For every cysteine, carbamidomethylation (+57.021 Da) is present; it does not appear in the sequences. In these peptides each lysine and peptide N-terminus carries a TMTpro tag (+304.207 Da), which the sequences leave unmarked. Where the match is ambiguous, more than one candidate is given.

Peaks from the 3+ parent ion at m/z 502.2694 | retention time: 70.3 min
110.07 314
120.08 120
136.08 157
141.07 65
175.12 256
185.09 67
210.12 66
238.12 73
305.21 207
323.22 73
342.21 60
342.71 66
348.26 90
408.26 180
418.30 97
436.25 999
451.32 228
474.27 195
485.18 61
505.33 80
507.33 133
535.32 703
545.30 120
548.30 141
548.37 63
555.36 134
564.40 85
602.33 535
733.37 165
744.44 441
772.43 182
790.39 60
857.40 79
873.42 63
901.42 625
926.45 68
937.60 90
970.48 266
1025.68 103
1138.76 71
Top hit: MVPT[Dehydrated]GMGAGLER
Confidence in the match: probable
Mods: dehydration on T4; Formula: C58[13C]7H110N16[15N]2O18S2; Bonds covered: 9 of 11; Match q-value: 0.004; From protein: Heterogeneous nuclear ribonucleoprotein M (Hnrnpm, Q62826); Position in protein: 492-503; Taxon: Rattus norvegicus; Observed mass: 1503.786 Da; Stretches of unproven order: G9-E11
What each peak is:
mz,ion
141.07,int. T[Dehydrated]G
175.12,y1
238.12,int. PT[Dehydrated]G
305.21,intact tag
408.26,a1
436.25,b1
474.27,y4
507.33,a2
535.32,b2
545.30,y5
602.33,y6
733.37,y7
744.44,a5
772.43,b5
790.39,y8
873.42,y9
970.48,y10

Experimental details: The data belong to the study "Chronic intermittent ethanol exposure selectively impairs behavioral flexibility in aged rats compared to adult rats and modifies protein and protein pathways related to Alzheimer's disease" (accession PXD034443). Source species: Rattus norvegicus. Sample details: material: hippocampus; time: young adult (8 weeks old at start); tmt mix: ethanol gavage and water gavage rats; fraction: 6. Cleavage enzyme: trypsin. The data come from Q Exactive HF.